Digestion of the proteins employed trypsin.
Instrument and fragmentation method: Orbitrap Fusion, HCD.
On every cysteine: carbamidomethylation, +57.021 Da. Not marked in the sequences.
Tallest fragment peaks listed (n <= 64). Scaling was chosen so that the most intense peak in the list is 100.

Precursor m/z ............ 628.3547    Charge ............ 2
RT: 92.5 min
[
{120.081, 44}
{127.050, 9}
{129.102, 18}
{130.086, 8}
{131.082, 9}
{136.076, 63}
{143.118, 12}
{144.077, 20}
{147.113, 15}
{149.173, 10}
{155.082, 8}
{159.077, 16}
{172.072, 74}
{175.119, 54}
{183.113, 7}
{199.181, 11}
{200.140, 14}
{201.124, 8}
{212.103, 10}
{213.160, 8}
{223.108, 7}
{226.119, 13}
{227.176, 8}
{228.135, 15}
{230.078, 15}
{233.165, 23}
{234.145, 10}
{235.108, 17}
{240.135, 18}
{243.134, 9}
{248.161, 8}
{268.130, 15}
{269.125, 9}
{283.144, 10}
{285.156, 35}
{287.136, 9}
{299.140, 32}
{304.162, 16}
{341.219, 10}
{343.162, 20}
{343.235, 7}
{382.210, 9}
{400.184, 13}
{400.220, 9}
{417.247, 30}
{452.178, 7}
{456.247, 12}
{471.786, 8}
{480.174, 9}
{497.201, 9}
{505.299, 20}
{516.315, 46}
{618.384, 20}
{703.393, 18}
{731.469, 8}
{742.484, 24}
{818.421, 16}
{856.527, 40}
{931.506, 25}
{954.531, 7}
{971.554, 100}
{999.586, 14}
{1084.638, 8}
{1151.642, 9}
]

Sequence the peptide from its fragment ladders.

The precursor has m/z 628.3547 and charge 2+, which gives a neutral mass of 1254.695 Da.

y ions, from the C-terminus, starting at water plus a proton (19.018):
y1 175.119: +156.101 = R
y2 304.162: +129.043 = E
y3 417.247: +113.085 = L/I
y4 516.315: +99.068 = V
y6 742.484: +226.169 = a gap consistent with L/I + L/I
y7 856.527: +114.043 = N
y8 971.554: +115.027 = D
y9 1084.638: +113.084 = L/I
Final y -> MH+: 171.06 = a gap, perhaps G + N

b ladder, starting at 1.007 for a proton, read from the N-terminus:
b2 172.072: +171.065 = a gap, perhaps G + N
b3 285.156: +113.084 = L/I
b4 400.184: +115.028 = D

Combined: <gap 171.065>LDN<gap 226.169>VLER. These steps give only the mass of each gap. Each L may be isoleucine.

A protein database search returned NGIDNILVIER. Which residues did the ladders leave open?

171.065 = NG (calculated 171.064)
226.169 = IL (calculated 226.168)
The whole peptide comes to 1254.693 Da, against 1254.695 measured.

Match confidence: very strong
Identified fragments:
- a2, 144.077
- b2, 172.072
- y1, 175.119
- int. IL-CO, 199.181
- int. NI-CO, 200.140
- int. LV, 213.160
- int. IL, 227.176
- int. NI, 228.135
- int. DN, 230.078
- int. IE, 243.134
- b3-NH3, 268.130
- b3, 285.156
- y2-NH3, 287.136
- y2, 304.162
- int. NIL, 341.219
- int. IDN, 343.162
- b4, 400.184
- y3-NH3, 400.220
- y3, 417.247
- int. IDNI, 456.247
- b5-NH3, 497.201
- y4, 516.315
- y6, 742.484
- y7, 856.527
- y8-NH3, 954.531
- y8, 971.554
- y9, 1084.638